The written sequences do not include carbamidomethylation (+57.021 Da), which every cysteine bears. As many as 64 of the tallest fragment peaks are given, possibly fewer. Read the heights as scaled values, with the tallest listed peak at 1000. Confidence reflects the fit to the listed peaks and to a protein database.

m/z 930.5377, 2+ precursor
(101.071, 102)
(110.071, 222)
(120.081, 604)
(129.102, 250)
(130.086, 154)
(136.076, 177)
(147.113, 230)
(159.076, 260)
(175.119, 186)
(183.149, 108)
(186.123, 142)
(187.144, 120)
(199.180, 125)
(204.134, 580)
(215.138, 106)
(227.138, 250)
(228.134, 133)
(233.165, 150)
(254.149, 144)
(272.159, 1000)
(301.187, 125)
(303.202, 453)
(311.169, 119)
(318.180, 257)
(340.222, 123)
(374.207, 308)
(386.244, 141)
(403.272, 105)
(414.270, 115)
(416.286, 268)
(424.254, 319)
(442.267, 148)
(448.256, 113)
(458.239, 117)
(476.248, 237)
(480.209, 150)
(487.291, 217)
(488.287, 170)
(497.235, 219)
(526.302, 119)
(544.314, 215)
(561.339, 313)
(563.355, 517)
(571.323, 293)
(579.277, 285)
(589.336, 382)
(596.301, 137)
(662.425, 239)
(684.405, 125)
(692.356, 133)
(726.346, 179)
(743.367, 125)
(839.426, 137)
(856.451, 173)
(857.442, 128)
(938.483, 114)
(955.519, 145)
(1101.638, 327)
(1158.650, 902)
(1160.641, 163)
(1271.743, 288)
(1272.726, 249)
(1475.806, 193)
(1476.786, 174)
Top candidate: TGLLGFIGPDNLVFIVGK (confident)
Mods: none
Chemical formula: C89H142N20O23
Precursor mass error: +2.8 ppm
Bond coverage: 13 of 17
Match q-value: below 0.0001
From protein: Disco-interacting protein 2 homolog A (DIP2A, Q14689)
Organism: Homo sapiens
Order not fixed by the main ion series: T1-G2, P9-L12
Ion assignments: 272.159 b3 | 1158.650 y11 | 120.081 immonium F | 204.134 y2 | 563.355 y5 | 303.202 y3 | 589.336 b6 | 1101.638 y10 | 424.254 b5-H2O | 561.339 a6 | 571.323 b6-H2O | 1271.743 y12 | 416.286 y4 | 159.076 b2 | 318.180 internal LGF | 129.102 y1-H2O | 662.425 y6 | 147.113 y1 | 1475.806 y14 | 130.086 y1-NH3 | 442.267 b5 | 254.149 b3-H2O | 186.123 y2-H2O | 228.134 internal NL | 684.405 b7-H2O | 414.270 a5

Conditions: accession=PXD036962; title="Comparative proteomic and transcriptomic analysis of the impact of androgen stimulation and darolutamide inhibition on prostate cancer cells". Source species: Homo sapiens. Sample conditions: strain: VCaP; material: prostate cancer cell line. The sample was digested using trypsin. Which instrument and fragmentation? Q Exactive Plus and HCD.